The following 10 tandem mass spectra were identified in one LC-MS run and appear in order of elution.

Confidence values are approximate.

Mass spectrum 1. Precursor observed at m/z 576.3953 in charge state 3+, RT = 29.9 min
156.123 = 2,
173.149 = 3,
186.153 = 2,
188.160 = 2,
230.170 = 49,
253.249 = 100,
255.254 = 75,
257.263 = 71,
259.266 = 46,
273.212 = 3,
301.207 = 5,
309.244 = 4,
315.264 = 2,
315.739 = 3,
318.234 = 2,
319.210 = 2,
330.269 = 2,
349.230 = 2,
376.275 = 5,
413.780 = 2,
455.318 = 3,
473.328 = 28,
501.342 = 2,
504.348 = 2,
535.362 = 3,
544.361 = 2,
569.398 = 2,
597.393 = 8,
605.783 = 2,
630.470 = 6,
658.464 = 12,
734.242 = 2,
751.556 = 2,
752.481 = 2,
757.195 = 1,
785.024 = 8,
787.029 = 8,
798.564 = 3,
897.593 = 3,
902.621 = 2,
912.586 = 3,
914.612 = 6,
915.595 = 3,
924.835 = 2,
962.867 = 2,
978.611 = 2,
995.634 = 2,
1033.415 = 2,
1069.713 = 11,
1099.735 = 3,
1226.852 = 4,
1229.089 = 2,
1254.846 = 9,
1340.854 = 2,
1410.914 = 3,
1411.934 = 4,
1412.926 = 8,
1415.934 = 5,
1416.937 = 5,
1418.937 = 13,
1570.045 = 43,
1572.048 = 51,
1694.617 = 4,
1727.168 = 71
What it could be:
  [+229.1629]-AK[+229.1629]PAAK[+229.1629]PK[+229.1629] (0.90)
Modified residues: a TMT 6/10/11-plex tag on the N-terminus, a TMT 6/10/11-plex tag on K2, a TMT 6/10/11-plex tag on K6 and a TMT 6/10/11-plex tag on K8
Calculated monoisotopic mass: 1726.1641 Da
Share of listed intensity explained: 29%
Ions assigned: 230.170 cleaved tag | 273.212 a1 | 301.207 b1 | 376.275 y1 | 413.780 b4(2+) | 455.318 y2-18 | 473.328 y2 | 535.362 y6(2+) | 630.470 a2 | 658.464 b2 | 897.593 b5 | 1069.713 y6 | 1226.852 a6 | 1254.846 b6 | 1727.168 precursor

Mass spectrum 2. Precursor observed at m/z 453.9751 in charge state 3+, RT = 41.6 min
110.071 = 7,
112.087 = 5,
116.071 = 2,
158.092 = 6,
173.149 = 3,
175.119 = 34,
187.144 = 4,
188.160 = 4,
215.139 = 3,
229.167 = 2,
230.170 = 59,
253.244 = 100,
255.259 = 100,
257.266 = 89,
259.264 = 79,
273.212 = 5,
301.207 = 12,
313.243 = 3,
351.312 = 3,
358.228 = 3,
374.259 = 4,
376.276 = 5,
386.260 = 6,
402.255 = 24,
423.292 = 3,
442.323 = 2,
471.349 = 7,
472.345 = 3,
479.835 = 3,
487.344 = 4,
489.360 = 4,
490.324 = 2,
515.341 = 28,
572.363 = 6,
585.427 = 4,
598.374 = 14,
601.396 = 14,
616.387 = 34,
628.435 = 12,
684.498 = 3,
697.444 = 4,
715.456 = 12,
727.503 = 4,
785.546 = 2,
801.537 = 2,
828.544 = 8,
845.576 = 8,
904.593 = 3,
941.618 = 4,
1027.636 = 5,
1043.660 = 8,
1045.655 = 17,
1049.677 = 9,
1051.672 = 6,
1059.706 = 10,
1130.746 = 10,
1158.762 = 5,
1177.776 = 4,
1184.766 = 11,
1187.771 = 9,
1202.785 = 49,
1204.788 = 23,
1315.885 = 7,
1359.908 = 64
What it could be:
  [+229.1629]-ATLRSILK[+229.1629] (0.90)
Modified residues: a TMT 6/10/11-plex tag on the N-terminus and a TMT 6/10/11-plex tag on K8
Calculated monoisotopic mass: 1358.9015 Da
Share of listed intensity explained: 25%
Source protein: non-specific serine/threonine protein kinase (KIW84_071566, A0A9D4VL11)
Ions assigned: 112.087 imm R-17 | 230.170 cleaved tag | 273.212 a1 | 301.207 b1 | 374.259 a2 | 376.276 y1 | 402.255 b2 | 423.292 y5(2+) | 471.349 y2-18 | 479.835 y6(2+) | 487.344 a3 | 489.360 y2 | 515.341 b3 | 828.544 y5-17 | 845.576 y5 | 1059.706 y7 | 1359.908 precursor

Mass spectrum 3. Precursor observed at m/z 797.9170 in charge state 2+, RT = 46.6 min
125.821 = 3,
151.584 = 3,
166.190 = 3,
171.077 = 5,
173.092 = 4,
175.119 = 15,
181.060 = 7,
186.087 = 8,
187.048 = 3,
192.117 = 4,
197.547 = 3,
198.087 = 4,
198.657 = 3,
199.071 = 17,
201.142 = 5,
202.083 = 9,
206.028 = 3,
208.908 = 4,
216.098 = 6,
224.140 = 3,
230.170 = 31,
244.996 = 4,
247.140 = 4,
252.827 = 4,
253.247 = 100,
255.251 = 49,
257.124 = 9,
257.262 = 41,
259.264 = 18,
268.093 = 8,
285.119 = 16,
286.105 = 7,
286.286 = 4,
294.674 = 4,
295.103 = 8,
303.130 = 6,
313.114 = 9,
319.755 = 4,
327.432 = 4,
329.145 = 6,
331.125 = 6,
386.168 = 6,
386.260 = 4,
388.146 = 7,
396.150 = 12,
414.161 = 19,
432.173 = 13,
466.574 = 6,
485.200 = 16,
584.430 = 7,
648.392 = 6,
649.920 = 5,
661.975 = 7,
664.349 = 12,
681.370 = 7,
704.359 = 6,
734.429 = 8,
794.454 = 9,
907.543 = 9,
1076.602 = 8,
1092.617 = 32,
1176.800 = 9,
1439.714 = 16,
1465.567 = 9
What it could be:
  [+42.0106]-SSNTAGQIIK[+229.1629]C[+45.9877]R (0.90)
Source protein: Alcohol dehydrogenase 1 (KIW84_052486, A0A9D5AHH6)
Ions assigned: 175.119 y1 | 199.071 b2-18 | 230.170 cleaved tag | 257.124 internal AGQ | 303.130 a3 | 313.114 b3-18 | 331.125 b3 | 414.161 b4-18 | 432.173 b4 | 485.200 b5-18 | 584.430 internal IIK[+229.1629] | 664.349 y3-17 | 681.370 y3 | 794.454 y4 | 907.543 y5 | 1092.617 y7

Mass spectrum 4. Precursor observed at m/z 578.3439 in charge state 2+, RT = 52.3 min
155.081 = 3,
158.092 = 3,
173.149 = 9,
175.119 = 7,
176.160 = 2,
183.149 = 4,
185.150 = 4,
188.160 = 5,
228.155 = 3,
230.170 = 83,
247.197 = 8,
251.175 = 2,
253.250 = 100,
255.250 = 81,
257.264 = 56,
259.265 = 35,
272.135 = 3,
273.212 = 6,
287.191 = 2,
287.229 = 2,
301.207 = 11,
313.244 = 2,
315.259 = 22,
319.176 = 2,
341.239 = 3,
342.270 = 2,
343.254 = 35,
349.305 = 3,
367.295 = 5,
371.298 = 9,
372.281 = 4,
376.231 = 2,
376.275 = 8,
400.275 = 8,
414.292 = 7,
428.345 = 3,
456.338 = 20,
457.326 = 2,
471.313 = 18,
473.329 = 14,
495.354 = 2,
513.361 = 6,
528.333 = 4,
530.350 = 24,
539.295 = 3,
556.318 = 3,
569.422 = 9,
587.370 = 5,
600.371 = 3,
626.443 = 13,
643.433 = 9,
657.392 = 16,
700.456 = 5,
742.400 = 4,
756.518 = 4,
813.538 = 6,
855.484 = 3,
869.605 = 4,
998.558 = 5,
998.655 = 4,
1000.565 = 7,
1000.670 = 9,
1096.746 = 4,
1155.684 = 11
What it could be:
  [+229.1629]-AIWGPLNR (0.90)
Modified residues: a TMT 6/10/11-plex tag on the N-terminus
Calculated monoisotopic mass: 1154.6763 Da
Share of listed intensity explained: 21%
Ions assigned: 158.092 y1-17 | 175.119 y1 | 230.170 cleaved tag | 272.135 y2-17 | 273.212 a1 | 301.207 b1 | 414.292 b2 | 539.295 y5-17 | 556.318 y5 | 600.371 b3 | 657.392 b4 | 742.400 y6 | 855.484 y7 | 1155.684 precursor

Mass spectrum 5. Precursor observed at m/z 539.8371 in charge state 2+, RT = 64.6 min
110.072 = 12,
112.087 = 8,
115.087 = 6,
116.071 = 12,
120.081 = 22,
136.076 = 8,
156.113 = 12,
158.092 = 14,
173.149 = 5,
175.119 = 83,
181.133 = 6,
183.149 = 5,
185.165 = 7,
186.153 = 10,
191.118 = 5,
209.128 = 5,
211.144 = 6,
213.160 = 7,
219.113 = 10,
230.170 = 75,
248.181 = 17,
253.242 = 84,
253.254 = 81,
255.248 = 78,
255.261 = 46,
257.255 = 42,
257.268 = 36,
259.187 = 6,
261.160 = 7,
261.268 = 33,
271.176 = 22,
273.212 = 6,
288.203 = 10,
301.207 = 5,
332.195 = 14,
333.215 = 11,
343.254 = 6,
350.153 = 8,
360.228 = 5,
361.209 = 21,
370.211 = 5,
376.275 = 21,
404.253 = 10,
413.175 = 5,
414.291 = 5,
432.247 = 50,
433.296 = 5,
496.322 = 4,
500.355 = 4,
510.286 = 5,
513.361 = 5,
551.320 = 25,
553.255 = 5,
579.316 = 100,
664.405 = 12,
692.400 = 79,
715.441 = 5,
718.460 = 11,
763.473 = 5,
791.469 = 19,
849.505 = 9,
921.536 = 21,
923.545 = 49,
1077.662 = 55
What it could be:
  [+229.1629]-MAFLVIR (0.99)
Modified residues: a TMT 6/10/11-plex tag on the N-terminus
Calculated monoisotopic mass: 1077.6572 Da
Share of listed intensity explained: 44%
Source protein: aspartate--tRNA ligase (KIW84_060721, A0A9D4W273)
Ions assigned: 112.087 imm R-17 | 120.081 imm F | 158.092 y1-17 | 175.119 y1 | 230.170 cleaved tag | 271.176 y2-17 | 288.203 y2 | 332.195 internal AFL | 333.215 a1 | 360.228 internal FLV | 361.209 b1 | 404.253 a2 | 432.247 b2 | 500.355 y4 | 551.320 a3 | 579.316 b3 | 664.405 a4 | 692.400 b4 | 718.460 y6 | 763.473 a5 | 791.469 b5

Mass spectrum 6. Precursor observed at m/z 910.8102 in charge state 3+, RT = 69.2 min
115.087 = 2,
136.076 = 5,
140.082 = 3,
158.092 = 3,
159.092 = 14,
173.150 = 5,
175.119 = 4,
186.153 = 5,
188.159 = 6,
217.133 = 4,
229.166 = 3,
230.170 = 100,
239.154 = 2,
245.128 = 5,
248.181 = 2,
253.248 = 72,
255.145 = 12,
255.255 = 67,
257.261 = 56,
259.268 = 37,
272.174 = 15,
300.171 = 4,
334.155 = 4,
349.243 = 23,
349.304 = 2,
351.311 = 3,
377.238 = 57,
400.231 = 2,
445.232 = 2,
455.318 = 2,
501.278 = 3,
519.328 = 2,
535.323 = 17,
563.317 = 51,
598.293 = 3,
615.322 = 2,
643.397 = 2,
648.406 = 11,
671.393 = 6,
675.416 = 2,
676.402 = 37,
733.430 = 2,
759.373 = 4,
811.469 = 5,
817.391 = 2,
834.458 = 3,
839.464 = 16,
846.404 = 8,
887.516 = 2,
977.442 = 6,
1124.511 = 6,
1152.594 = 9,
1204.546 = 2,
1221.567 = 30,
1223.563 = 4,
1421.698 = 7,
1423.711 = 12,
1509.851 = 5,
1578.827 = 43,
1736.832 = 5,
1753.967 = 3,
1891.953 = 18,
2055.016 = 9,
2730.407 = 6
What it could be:
  [+229.1629]-FWIYPTDK[+229.1629]PFMSGSNTQPR (0.99)
Modified residues: a TMT 6/10/11-plex tag on the N-terminus and a TMT 6/10/11-plex tag on K8
Calculated monoisotopic mass: 2729.4041 Da
Share of listed intensity explained: 64%
Source protein: Alginate lyase 2 domain-containing protein (KIW84_052050, A0A9D4WR29)
Ions assigned: 136.076 imm Y | 158.092 y1-17 | 159.092 imm W | 175.119 y1 | 217.133 internal PF-28 | 230.170 cleaved tag | 245.128 internal PF | 255.145 y2-17 | 272.174 y2 | 300.171 internal WI | 349.243 a1 | 377.238 b1 | 400.231 y3 | 455.318 internal K[+229.1629]P | 501.278 y4 | 535.323 a2 | 563.317 b2 | 598.293 y5-17 | 615.322 y5 | 648.406 a3 | 671.393 internal PTDK[+229.1629] | 676.402 b3 | 733.430 internal K[+229.1629]PFM | 759.373 y7 | 811.469 a4 | 839.464 b4 | 846.404 y8 | 977.442 y9 | 1124.511 y10 | 1152.594 b7 | 1204.546 y11-17 | 1221.567 y11 | 1509.851 b8 | 1578.827 y12 | 1753.967 b10 | 1891.953 y15 | 2055.016 y16 | 2730.407 precursor

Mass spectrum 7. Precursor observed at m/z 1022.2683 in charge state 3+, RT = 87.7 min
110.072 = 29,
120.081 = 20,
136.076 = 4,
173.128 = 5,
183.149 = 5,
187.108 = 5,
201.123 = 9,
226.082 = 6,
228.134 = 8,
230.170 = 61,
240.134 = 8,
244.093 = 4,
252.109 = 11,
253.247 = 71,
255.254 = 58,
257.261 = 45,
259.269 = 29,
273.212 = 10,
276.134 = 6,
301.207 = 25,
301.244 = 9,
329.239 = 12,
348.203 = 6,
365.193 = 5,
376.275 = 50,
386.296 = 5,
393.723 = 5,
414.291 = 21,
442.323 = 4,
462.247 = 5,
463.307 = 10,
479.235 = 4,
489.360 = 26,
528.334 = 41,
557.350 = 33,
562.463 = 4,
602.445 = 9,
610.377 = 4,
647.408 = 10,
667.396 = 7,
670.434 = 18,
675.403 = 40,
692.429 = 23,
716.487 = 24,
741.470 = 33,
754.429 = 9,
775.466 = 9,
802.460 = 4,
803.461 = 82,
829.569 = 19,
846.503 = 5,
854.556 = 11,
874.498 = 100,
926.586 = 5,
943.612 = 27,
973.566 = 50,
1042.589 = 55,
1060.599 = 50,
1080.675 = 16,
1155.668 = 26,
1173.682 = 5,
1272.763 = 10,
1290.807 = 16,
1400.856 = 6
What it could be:
  [+229.1629]-AINFQAVSIVSSSIQPLHNLNLLK[+229.1629] (0.99)
Modified residues: a TMT 6/10/11-plex tag on the N-terminus and a TMT 6/10/11-plex tag on K24
Calculated monoisotopic mass: 3063.7850 Da
Share of listed intensity explained: 67%
Source protein: glutathione transferase (KIW84_040046, A0A9D4X6F4)
Ions assigned: 110.072 imm H | 120.081 imm F | 173.128 internal SI-28 | 187.108 internal VS | 201.123 internal SI | 228.134 internal IN | 230.170 cleaved tag | 252.109 internal HN | 273.212 a1 | 276.134 internal FQ | 301.207 b1 | 348.203 internal PLH | 365.193 internal LHN | 376.275 y1 | 386.296 a2 | 414.291 b2 | 462.247 internal PLHN | 479.235 internal HNLN | 489.360 y2 | 528.334 b3 | 602.445 y3 | 647.408 a4 | 675.403 b4 | 716.487 y4 | 775.466 a5 | 803.461 b5 | 829.569 y5 | 846.503 a6 | 874.498 b6 | 926.586 y6-17 | 943.612 y6 | 973.566 b7 | 1042.589 b8-18 | 1060.599 b8 | 1080.675 y7 | 1155.668 b9-18 | 1173.682 b9 | 1290.807 y9

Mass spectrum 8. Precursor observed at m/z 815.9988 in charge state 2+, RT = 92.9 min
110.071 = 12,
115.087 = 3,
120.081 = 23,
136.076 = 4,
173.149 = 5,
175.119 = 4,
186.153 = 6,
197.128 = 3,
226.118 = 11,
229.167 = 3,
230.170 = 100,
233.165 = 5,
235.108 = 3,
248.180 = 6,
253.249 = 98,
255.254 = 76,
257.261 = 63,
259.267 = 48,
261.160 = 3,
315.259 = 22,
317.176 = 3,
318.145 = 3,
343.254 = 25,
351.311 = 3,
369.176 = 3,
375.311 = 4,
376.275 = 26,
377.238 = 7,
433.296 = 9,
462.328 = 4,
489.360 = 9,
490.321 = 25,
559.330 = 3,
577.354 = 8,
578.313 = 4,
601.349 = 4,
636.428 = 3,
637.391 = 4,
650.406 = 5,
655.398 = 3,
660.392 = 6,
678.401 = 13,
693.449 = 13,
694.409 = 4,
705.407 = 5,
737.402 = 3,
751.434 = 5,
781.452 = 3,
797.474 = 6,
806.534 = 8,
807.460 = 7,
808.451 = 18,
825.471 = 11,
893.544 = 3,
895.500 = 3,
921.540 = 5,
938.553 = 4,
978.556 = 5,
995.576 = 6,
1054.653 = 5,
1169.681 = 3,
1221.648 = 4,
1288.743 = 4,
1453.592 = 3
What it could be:
  [+229.1629]-IFSTFIGFLK[+229.1629] (0.99)
Modified residues: a TMT 6/10/11-plex tag on the N-terminus and a TMT 6/10/11-plex tag on K10
Calculated monoisotopic mass: 1629.9900 Da
Share of listed intensity explained: 42%
Source protein: Glutathione S-transferase dhar3 (KIW84_053562, A0A9D4WTA4)
Ions assigned: 120.081 imm F | 230.170 cleaved tag | 315.259 a1 | 343.254 b1 | 376.275 y1 | 462.328 a2 | 489.360 y2 | 490.321 b2 | 577.354 b3 | 636.428 y3 | 650.406 a4 | 660.392 b4-18 | 678.401 b4 | 693.449 y4 | 797.474 a5 | 806.534 y5 | 807.460 b5-18 | 825.471 b5 | 938.553 b6 | 995.576 b7 | 1054.653 y7 | 1288.743 y9
Further peaks fit a co-eluting peptide: [+229.1629]-FIFGGGLGQDFIFISQNK[+229.1629], 3+, precursor 816.13. Ions: 637.391 b3 | 694.409 b4 | 705.407 y4 | 751.434 b5 | 808.451 b6 | 921.540 b7 | 978.556 b8 | 1221.648 b10

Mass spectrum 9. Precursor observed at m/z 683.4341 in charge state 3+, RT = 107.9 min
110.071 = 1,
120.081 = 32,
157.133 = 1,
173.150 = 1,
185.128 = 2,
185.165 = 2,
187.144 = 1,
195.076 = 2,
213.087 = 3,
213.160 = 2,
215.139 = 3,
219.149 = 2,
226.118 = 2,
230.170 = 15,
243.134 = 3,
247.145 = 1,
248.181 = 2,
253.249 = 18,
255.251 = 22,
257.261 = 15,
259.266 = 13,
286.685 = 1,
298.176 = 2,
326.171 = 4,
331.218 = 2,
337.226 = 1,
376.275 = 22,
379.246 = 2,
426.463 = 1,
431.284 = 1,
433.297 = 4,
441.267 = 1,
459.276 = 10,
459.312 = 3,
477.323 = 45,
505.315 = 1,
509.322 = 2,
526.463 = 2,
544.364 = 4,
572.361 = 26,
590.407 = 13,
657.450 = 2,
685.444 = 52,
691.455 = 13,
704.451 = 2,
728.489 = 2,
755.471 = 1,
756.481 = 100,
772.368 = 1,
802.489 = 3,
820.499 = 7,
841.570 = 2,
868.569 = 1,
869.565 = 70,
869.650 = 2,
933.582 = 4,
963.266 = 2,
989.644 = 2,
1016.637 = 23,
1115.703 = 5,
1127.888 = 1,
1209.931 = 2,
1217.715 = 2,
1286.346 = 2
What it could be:
  [+229.1629]-TQLLALFVLETLTK[+229.1629] (0.99)
Modified residues: a TMT 6/10/11-plex tag on the N-terminus and a TMT 6/10/11-plex tag on K14
Calculated monoisotopic mass: 2047.2699 Da
Share of listed intensity explained: 80%
Source protein: Uncharacterized protein (KIW84_052546, A0A9D4WMY0)
Ions assigned: 120.081 imm F | 157.133 internal LA-28 | 185.128 internal LA | 185.165 internal VL-28 | 187.144 internal TL-28 | 213.160 internal VL | 215.139 internal TL | 219.149 internal FV-28 | 230.170 cleaved tag | 243.134 internal LE | 247.145 internal FV | 331.218 b1 | 337.226 y4-18(2+) | 376.275 y1 | 431.284 a2 | 441.267 b2-18 | 459.276 b2 | 459.312 y2-18 | 477.323 y2 | 544.364 a3 | 572.361 b3 | 590.407 y3 | 657.450 a4 | 685.444 b4 | 691.455 y4 | 728.489 a5 | 756.481 b5 | 802.489 y5-18 | 820.499 y5 | 841.570 a6 | 869.565 b6 | 933.582 y6 | 1016.637 b7 | 1115.703 b8

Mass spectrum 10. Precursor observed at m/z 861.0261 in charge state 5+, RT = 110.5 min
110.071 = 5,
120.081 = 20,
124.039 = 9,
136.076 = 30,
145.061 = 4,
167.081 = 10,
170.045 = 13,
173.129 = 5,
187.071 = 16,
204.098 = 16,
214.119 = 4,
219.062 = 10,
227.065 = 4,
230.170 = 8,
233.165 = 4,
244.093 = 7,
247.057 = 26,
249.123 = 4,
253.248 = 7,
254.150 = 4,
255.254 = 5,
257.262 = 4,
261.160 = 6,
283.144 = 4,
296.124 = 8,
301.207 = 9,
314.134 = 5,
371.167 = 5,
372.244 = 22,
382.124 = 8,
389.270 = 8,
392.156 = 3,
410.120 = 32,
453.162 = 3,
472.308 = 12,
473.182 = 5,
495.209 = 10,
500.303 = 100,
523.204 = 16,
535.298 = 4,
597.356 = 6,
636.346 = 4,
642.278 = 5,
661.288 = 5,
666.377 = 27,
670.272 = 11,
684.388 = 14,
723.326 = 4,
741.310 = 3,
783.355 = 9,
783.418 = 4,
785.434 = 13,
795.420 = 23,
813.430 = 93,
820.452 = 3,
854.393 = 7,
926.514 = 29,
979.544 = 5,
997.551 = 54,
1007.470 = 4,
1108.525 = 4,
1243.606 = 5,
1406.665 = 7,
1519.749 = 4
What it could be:
  [+229.1629]-AAQPSEIAPC[+45.9877]YLFLASLQDSSYFTGQVLHPNGGM[+15.9949]IVNA (0.90)
Source protein: NADPH-dependent aldehyde reductase 1 (KIW84_040221, A0A9D4X4R2)
Ions assigned: 110.071 imm H | 120.081 imm F | 136.076 imm Y | 187.071 y2-17 | 204.098 y2 | 214.119 internal VN | 219.062 internal PC[+45.9877]-28 | 230.170 cleaved tag | 233.165 internal LF-28 | 244.093 internal QD | 247.057 internal PC[+45.9877] | 249.123 internal FT | 261.160 internal LF | 296.124 internal PSE-18 | 301.207 b1 | 314.134 internal PSE | 372.244 b2 | 410.120 internal PC[+45.9877]Y | 453.162 internal DSSY | 472.308 a3 | 473.182 internal PNGGM[+15.9949] | 500.303 b3 | 523.204 internal PC[+45.9877]YL | 597.356 b4 | 666.377 b5-18 | 670.272 internal PC[+45.9877]YLF | 684.388 b5 | 783.355 internal PC[+45.9877]YLFL | 785.434 a6 | 795.420 b6-18 | 813.430 b6 | 926.514 b7 | 979.544 b8-18 | 997.551 b8 | 1243.606 b10 | 1406.665 b11 | 1519.749 b12

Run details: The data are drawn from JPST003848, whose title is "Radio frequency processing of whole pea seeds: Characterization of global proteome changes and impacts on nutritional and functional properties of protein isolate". The sample originates from Lathyrus oleraceus subsp. oleraceus. Sample conditions: material: seed protein isolate. Digest: trypsin. MS/MS acquired on Q Exactive.